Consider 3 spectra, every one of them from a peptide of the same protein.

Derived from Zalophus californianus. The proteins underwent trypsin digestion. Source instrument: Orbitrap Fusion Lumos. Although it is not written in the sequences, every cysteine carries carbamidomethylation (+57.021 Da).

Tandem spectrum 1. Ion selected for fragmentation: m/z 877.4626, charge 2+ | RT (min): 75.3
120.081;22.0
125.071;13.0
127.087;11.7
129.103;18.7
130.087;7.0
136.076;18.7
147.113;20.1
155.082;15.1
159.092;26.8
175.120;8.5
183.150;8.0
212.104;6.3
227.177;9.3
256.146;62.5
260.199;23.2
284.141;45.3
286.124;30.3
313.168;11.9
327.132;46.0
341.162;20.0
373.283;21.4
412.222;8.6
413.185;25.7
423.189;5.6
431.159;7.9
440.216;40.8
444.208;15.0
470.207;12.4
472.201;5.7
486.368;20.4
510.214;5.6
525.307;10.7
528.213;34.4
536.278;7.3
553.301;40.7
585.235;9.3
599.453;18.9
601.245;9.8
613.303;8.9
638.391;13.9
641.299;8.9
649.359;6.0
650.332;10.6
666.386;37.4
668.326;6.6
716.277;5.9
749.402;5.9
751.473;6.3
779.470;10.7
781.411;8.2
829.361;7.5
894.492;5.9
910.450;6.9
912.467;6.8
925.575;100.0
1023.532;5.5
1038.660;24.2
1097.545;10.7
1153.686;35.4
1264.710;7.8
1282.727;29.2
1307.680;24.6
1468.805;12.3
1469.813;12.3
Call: MGPWEDLPNDLLLLK, 99%
Fragment matches: 129.103 [y1-H2O]; 130.087 [y1-NH3]; 147.113 [y1]; 159.092 [imm(W)]; 260.199 [y2]; 286.124 [b3]; 327.132 [int(PND)]; 341.162 [int(GPW)]; 373.283 [y3]; 413.185 [int(PWE)]; 431.159 [int(WED)]; 440.216 [int(DLPN)]; 444.208 [a4]; 470.207 [int(GPWE)]; 472.201 [b4]; 486.368 [y4]; 528.213 [int(PWED)]; 553.301 [int(PNDLL)]; 599.453 [y5]; 601.245 [b5]; 641.299 [int(PWEDL)]; 666.386 [int(PNDLLL)]; 716.277 [b6]; 829.361 [b7]; 925.575 [y8]; 1038.660 [y9]; 1153.686 [y10]; 1264.710 [y11-H2O]; 1282.727 [y11]; 1468.805 [y12]; 1469.813 [y12 iso1]

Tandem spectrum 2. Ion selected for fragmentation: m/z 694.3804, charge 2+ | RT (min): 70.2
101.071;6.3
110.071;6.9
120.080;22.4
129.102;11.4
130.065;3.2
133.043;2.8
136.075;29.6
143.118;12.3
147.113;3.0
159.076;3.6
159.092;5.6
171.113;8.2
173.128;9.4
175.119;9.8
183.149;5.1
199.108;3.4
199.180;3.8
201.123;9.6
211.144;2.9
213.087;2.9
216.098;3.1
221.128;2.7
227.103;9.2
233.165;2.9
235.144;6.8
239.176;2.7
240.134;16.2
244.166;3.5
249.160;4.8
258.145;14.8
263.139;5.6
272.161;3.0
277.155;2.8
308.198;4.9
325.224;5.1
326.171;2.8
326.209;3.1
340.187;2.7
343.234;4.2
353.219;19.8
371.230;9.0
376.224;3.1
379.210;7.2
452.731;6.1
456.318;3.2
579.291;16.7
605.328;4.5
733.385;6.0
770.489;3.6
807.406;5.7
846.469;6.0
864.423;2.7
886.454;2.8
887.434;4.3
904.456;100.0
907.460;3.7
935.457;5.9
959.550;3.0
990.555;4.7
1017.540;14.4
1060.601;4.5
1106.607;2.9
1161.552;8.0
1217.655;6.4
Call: GISLLPLDAEGFR, 99%
Fragment matches: 120.080 [imm(F)]; 143.118 [a2]; 171.113 [b2]; 173.128 [int(IS-CO)]; 175.119 [y1]; 183.149 [int(LP-CO)]; 201.123 [int(IS)]; 211.144 [int(LP)]; 240.134 [b3-H2O]; 258.145 [b3]; 326.171 [int(PLD)]; 343.234 [a4]; 353.219 [b4-H2O]; 371.230 [b4]; 379.210 [y3]; 452.731 [y8^2]; 579.291 [y5]; 807.406 [y7]; 887.434 [y8-NH3]; 904.456 [y8]; 1017.540 [y9]; 1217.655 [y11]

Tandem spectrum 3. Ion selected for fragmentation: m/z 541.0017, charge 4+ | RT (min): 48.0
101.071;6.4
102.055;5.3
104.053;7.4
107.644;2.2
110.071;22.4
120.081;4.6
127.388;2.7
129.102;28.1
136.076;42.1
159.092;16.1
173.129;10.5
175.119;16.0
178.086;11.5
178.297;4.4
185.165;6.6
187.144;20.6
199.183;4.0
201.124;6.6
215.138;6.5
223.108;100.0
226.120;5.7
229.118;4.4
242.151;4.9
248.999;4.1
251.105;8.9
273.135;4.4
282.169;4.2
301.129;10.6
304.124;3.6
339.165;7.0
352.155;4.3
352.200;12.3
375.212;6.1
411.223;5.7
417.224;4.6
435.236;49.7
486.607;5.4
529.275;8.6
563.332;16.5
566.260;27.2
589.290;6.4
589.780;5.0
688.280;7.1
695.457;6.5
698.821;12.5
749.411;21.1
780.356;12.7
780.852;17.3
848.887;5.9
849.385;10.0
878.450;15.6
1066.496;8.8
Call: SYTIHYSDQGMEWKPYR, 99%
Fragment matches: 101.071 [imm(Q)]; 102.055 [imm(E)]; 104.053 [imm(M)]; 110.071 [imm(H)]; 136.076 [imm(Y)]; 159.092 [imm(W)]; 175.119 [y1]; 187.144 [int(TI-CO)]; 215.138 [int(TI)]; 223.108 [a2]; 251.105 [b2]; 273.135 [int(HY-CO)]; 282.169 [y4^2]; 301.129 [int(HY)]; 352.155 [b3]; 352.200 [int(TIH)]; 375.212 [y5^2]; 417.224 [y3-H2O]; 435.236 [y3]; 563.332 [y4]; 566.260 [y13^3]; 698.821 [y11^2]; 749.411 [y5]; 780.356 [y12^2]; 780.852 [y12^2 iso1]; 848.887 [y13^2]; 849.385 [y13^2 iso1]; 878.450 [y6]; 1066.496 [y8]

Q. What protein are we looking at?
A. Coagulation factor V (F5, A0A6P9EXQ9).